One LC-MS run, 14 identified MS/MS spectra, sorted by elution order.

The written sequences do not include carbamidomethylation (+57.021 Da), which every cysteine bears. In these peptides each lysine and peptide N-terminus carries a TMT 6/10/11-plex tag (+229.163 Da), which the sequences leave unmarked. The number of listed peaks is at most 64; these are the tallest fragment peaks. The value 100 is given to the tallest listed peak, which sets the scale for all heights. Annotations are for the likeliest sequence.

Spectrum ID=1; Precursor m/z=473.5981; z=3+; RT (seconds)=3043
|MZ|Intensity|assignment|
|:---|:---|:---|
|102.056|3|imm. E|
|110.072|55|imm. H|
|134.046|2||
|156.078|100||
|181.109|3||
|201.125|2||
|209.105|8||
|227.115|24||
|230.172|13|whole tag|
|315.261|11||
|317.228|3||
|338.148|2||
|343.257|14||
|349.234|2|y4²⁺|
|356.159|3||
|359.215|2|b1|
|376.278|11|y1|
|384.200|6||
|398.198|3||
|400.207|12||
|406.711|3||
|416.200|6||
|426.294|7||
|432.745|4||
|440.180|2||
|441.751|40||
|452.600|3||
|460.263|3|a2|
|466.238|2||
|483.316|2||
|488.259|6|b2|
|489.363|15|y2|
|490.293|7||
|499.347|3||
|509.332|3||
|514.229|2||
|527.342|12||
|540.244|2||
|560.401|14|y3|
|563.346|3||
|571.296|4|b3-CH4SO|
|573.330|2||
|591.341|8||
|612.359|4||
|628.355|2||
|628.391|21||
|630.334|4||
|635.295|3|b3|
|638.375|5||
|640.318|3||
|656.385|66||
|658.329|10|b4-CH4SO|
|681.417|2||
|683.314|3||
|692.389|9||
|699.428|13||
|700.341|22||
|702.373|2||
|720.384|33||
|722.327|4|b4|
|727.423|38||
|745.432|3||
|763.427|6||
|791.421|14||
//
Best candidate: EEM(+15.99)SHALK
Posterior probability: 0.99
Lower-ranked matches: none found

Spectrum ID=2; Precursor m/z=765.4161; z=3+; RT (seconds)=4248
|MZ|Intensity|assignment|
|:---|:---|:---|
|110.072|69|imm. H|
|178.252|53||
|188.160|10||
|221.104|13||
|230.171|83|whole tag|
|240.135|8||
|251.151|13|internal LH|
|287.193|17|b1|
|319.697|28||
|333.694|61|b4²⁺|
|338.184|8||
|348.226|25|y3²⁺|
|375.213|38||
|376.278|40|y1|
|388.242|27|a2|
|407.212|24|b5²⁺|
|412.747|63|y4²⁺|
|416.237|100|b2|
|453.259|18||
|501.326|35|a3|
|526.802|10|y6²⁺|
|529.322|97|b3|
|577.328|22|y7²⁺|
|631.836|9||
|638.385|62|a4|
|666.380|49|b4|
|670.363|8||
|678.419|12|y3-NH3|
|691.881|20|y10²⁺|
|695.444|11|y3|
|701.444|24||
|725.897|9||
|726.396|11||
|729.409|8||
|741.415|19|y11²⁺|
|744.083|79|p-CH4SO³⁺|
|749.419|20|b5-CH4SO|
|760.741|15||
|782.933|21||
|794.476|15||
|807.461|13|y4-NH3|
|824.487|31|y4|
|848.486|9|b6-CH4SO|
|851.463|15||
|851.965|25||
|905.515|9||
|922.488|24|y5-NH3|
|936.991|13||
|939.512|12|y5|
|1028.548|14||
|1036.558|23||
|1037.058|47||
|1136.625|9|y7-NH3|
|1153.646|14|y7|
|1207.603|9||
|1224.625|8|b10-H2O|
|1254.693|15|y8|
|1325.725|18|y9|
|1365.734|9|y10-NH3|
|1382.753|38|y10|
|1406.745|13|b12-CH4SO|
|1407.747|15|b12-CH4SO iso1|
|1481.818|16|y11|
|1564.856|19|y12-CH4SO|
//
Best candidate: GELHM(+15.99)VGATTLDEYRK
Posterior probability: 0.99
Lower-ranked matches: none found

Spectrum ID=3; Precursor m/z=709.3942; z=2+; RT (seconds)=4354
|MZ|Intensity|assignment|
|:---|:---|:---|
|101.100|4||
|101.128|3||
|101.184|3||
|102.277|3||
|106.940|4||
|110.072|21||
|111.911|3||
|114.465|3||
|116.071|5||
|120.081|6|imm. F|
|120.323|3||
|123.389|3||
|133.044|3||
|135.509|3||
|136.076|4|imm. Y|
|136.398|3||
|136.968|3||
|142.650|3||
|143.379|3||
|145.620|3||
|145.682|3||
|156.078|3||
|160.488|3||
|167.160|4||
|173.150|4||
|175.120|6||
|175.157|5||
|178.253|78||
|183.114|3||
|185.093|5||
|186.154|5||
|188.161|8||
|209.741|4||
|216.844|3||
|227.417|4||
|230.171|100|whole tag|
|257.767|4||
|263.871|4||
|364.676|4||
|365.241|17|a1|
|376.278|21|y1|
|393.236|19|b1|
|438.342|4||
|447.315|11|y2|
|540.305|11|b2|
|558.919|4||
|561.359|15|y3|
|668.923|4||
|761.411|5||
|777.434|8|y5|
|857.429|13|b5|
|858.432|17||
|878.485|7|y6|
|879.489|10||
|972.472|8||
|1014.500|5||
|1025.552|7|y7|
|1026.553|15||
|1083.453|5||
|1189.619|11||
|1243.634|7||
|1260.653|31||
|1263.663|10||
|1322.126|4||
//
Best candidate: YFTTDNAK
Posterior probability: 0.99
Lower-ranked matches: none found

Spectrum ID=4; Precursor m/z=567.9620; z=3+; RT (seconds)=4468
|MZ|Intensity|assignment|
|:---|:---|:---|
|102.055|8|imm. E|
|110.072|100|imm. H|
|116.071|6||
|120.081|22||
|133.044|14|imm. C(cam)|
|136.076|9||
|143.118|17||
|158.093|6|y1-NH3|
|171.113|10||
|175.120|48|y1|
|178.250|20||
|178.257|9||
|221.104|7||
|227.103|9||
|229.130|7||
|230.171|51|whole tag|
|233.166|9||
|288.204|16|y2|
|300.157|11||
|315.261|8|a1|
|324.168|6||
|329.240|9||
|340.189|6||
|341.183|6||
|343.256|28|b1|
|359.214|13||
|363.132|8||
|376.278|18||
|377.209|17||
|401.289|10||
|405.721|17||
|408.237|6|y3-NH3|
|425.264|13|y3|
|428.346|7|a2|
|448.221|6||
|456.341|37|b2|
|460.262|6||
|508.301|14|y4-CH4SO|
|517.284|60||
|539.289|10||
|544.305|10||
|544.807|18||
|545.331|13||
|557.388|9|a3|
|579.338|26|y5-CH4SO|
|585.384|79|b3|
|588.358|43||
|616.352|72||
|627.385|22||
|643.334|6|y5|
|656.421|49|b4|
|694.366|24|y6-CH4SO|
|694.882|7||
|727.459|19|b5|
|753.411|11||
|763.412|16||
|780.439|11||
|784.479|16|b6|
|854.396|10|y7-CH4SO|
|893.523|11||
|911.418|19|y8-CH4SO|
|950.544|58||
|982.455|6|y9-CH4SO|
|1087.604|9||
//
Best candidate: LIEAAGCDAM(+15.99)HLR
Posterior probability: 0.99
Lower-ranked matches: none found

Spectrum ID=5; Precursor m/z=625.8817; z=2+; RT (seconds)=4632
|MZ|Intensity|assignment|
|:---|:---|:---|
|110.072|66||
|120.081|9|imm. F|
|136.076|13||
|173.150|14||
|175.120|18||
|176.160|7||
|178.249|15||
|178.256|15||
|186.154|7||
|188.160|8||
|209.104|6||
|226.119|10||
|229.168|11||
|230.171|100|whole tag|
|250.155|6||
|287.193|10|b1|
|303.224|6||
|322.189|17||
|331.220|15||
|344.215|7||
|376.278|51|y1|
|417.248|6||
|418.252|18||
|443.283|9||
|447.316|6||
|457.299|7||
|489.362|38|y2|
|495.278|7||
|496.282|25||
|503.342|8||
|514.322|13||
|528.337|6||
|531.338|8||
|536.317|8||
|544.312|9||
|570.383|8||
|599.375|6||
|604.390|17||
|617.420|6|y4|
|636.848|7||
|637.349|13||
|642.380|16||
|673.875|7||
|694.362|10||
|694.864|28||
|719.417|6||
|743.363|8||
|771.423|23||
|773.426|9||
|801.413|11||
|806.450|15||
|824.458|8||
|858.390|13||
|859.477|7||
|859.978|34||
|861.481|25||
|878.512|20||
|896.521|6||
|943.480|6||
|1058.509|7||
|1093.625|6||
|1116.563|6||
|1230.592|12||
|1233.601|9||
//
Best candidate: GFAEAGIK
Posterior probability: 0.90
Lower-ranked matches: none found

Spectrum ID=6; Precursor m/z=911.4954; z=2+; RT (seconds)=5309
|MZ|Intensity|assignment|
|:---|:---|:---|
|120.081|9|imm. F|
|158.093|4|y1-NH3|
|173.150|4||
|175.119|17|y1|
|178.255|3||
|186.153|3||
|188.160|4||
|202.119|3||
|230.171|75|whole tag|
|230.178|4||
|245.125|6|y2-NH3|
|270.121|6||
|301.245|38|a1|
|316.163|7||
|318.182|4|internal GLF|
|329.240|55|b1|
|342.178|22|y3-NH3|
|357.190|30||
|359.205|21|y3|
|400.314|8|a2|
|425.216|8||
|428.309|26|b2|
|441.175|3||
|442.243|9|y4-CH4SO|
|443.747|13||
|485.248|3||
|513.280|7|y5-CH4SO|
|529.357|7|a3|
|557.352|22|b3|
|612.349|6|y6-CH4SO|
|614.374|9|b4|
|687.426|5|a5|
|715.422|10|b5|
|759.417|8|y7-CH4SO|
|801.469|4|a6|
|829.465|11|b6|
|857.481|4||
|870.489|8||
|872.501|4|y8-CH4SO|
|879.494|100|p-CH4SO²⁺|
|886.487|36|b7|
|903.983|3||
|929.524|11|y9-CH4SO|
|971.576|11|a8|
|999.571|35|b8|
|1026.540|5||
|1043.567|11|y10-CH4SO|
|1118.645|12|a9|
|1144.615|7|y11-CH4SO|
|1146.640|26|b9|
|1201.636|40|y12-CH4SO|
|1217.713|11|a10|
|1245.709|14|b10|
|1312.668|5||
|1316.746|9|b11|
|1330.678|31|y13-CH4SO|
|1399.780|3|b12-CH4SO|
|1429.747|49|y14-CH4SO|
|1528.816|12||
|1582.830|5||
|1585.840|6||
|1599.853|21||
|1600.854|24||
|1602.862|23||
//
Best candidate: VVEGTNGLFVAM(+15.99)PSR
Posterior probability: 0.99
Lower-ranked matches: none found

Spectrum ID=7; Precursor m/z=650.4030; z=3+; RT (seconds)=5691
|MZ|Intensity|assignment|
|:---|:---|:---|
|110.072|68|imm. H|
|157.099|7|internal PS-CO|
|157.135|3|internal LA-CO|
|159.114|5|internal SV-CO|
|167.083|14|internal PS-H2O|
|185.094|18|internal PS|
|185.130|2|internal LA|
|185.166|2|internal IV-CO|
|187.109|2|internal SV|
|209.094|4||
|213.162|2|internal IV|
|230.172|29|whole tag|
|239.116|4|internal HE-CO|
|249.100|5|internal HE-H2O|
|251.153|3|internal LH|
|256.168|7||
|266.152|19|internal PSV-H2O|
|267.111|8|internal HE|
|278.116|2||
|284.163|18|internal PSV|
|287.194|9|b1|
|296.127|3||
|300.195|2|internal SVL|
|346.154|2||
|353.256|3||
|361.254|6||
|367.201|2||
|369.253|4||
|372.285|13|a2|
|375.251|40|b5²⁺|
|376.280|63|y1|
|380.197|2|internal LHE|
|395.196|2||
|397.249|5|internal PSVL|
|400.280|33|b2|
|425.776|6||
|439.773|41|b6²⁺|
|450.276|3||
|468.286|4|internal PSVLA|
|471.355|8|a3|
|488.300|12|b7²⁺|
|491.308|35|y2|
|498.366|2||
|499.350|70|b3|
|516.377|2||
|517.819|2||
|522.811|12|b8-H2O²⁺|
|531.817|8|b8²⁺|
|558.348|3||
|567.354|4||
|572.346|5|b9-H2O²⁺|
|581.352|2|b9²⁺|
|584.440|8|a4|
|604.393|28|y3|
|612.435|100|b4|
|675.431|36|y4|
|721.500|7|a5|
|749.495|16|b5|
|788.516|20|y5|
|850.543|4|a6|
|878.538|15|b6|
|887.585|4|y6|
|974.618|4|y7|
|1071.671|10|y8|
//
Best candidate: GIVLHEPSVLAIDK
Posterior probability: 0.99
Lower-ranked matches: none found

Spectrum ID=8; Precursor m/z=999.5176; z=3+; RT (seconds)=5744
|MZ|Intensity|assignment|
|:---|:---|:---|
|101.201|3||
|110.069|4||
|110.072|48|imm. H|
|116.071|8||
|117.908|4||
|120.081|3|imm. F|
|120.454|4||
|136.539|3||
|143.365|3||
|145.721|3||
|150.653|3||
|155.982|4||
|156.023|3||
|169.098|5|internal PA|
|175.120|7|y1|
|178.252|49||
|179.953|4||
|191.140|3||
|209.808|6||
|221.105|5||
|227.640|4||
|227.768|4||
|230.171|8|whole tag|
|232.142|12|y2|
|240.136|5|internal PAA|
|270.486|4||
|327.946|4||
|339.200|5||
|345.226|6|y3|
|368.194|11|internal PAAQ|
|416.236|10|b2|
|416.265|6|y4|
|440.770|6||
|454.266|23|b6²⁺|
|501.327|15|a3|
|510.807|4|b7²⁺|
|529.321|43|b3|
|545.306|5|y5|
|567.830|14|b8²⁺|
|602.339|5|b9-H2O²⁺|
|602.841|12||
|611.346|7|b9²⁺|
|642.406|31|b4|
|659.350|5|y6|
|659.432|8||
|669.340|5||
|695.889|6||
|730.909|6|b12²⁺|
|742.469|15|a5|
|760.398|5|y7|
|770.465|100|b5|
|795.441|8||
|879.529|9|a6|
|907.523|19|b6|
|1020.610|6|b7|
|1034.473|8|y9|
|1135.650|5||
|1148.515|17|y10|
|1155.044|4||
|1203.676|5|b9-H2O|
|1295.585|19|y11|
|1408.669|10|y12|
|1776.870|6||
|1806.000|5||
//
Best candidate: EGLIQHINSPAAQIFNCNTNEAIGR
Posterior probability: 0.99
Lower-ranked matches: none found

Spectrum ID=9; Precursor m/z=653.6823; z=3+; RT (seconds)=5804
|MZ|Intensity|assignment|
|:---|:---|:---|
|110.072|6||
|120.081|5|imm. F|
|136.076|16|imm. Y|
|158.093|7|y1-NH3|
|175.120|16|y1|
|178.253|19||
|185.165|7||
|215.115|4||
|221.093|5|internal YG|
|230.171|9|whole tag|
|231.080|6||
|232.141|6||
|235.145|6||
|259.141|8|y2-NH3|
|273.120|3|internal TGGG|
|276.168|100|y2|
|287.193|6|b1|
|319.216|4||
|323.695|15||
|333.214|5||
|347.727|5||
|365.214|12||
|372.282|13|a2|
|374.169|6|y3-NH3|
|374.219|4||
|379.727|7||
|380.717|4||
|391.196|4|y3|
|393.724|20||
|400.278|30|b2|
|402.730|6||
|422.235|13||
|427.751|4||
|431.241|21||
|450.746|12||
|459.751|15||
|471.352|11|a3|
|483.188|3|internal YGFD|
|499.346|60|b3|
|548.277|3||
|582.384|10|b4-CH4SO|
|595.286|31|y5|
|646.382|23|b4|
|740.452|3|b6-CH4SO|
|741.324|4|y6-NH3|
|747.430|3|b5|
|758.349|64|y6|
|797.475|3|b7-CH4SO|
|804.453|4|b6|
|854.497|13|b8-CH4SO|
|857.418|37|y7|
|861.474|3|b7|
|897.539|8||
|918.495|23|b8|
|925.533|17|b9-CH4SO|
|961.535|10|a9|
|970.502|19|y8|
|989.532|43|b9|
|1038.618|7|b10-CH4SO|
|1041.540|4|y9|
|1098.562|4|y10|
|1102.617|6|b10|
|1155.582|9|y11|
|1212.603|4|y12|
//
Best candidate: GIVM(+15.99)TGGGALVYGFDTR
Posterior probability: 0.99
Lower-ranked matches: none found

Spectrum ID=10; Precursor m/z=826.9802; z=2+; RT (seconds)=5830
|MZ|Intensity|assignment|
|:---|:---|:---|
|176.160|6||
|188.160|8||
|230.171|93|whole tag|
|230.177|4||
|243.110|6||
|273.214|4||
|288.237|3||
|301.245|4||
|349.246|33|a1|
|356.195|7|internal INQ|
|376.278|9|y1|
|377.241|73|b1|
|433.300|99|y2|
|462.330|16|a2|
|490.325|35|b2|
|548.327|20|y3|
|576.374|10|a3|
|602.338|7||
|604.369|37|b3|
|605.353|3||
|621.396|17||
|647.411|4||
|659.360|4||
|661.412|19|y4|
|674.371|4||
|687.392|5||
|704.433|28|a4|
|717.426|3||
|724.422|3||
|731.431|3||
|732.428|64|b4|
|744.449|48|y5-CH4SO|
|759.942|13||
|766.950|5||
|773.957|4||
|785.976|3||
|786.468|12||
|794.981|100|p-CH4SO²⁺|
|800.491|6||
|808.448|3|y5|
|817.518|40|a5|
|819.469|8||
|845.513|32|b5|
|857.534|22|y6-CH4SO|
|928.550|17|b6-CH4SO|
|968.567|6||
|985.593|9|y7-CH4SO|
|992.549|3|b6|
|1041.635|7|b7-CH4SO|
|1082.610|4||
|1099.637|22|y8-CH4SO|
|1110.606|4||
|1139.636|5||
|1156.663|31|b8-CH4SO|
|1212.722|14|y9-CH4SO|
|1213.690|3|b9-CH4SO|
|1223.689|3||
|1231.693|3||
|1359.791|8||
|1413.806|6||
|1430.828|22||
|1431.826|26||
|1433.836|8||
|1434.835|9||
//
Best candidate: FINQIM(+15.99)LDGK
Posterior probability: 0.99
Lower-ranked matches: none found

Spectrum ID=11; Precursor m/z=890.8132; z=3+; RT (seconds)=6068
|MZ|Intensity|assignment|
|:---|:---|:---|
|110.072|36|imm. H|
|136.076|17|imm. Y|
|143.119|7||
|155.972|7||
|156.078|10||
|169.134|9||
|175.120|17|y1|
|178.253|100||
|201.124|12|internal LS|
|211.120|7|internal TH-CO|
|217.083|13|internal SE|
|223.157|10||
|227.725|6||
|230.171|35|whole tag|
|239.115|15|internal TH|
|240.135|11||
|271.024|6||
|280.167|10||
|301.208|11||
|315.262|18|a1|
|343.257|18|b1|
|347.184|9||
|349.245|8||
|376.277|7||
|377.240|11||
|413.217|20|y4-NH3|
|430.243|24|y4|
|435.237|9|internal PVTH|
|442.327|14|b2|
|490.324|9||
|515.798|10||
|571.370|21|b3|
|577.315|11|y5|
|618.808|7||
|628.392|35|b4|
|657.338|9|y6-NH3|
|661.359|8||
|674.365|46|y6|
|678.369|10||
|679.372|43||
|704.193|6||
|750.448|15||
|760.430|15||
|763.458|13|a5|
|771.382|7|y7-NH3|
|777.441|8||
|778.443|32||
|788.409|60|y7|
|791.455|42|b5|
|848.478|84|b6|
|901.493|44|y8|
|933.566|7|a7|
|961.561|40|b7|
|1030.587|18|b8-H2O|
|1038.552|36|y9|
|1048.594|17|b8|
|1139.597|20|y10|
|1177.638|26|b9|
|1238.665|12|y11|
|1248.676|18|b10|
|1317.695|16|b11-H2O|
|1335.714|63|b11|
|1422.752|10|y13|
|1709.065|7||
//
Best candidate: LVEGYGLSEASPVTHINPFPSAR
Posterior probability: 0.99
Lower-ranked matches: none found

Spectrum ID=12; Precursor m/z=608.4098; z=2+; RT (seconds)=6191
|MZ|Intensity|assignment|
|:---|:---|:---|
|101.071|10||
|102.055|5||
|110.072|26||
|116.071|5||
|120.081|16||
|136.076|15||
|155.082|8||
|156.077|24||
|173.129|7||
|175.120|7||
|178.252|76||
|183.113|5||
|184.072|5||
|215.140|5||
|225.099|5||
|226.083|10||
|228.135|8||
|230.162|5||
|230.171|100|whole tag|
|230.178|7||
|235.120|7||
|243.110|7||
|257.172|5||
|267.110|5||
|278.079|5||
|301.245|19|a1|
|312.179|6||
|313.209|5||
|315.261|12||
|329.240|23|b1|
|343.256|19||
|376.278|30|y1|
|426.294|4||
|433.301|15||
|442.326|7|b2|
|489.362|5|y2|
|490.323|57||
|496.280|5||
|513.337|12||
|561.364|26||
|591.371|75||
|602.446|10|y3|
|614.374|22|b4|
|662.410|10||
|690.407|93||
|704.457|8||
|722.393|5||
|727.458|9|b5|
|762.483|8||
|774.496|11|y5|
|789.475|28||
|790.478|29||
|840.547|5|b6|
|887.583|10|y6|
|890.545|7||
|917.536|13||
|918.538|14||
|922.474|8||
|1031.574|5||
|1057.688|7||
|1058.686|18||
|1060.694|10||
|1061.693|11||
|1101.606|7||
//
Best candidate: VLGDLLK
Posterior probability: 0.90
Lower-ranked matches: none found
Further peaks fit a co-eluting peptide: IFAEVQNSITGGK, charge 3, m/z 608.02; its peaks: y2 433.30, b2 490.32, b3 561.36, y4 591.37, b4 690.41, y5 704.46, b5 789.48, b6 917.54, b7 1031.57

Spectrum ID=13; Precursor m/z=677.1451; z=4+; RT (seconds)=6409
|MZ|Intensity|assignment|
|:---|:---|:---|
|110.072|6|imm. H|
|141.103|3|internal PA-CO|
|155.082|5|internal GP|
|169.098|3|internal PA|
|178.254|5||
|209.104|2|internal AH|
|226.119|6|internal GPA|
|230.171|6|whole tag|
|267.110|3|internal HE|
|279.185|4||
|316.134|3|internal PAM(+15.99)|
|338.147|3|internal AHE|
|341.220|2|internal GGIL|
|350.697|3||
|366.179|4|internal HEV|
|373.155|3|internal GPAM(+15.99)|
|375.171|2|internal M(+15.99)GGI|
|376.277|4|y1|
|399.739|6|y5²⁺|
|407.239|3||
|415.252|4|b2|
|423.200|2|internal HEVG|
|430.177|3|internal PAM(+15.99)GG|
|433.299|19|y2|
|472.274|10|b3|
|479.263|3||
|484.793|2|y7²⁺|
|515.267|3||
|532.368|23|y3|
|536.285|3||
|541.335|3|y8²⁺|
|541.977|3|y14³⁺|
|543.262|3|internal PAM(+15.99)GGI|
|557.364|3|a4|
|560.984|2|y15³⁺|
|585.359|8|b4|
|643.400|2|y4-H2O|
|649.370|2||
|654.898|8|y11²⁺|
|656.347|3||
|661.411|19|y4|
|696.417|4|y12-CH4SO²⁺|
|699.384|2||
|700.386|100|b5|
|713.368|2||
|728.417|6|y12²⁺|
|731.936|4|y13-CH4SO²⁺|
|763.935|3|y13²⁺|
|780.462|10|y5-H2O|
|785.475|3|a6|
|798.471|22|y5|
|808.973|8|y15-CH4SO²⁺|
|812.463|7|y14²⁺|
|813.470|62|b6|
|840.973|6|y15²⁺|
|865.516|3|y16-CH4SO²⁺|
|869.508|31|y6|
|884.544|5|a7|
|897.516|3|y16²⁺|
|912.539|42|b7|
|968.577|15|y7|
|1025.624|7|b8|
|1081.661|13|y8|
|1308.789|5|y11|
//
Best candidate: GQGIDLVIGPAM(+15.99)GGILVAHEVGK
Posterior probability: 0.99
Lower-ranked matches: none found

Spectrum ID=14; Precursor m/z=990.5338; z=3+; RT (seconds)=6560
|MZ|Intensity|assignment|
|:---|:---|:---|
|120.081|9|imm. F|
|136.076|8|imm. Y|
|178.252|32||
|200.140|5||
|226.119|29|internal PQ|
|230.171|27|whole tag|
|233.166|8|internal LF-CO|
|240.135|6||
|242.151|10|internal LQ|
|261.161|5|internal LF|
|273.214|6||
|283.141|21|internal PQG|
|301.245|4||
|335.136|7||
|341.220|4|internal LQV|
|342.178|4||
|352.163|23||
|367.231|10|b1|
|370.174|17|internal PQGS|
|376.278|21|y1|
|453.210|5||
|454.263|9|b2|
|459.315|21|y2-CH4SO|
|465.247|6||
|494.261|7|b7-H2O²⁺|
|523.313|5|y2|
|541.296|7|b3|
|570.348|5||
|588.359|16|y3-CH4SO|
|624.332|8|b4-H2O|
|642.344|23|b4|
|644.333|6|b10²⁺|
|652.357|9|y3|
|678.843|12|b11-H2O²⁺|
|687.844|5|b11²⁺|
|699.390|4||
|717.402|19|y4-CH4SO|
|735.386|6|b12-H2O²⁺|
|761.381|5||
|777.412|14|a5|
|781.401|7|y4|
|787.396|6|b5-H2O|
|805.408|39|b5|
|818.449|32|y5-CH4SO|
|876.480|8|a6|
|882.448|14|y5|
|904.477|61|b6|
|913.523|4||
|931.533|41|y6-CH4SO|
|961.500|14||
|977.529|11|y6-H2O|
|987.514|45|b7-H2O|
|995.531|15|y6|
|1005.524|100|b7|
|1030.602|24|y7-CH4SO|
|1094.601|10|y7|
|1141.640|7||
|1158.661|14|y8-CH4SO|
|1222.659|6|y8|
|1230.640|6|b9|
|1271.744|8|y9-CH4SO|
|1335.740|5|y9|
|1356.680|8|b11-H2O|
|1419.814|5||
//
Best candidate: HSSTYVTPQGSLFLQVLTEEM(+15.99)K
Posterior probability: 0.99
Lower-ranked matches: none found

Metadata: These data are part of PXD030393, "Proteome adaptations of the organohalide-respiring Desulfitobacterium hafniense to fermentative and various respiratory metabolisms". The sample was sourced from Desulfitobacterium hafniense DCB-2. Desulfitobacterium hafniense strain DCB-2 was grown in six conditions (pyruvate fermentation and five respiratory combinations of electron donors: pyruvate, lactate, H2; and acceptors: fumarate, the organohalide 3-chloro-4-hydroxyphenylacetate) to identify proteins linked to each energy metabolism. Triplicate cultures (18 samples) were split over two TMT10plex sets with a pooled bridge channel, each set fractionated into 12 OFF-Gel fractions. Sample details: strain: DCB-2; material: cells; extract: OFF-Gel peptide fraction; fraction: 05. Digest: trypsin. MS2 spectra: HCD, acquired on Orbitrap Fusion Lumos.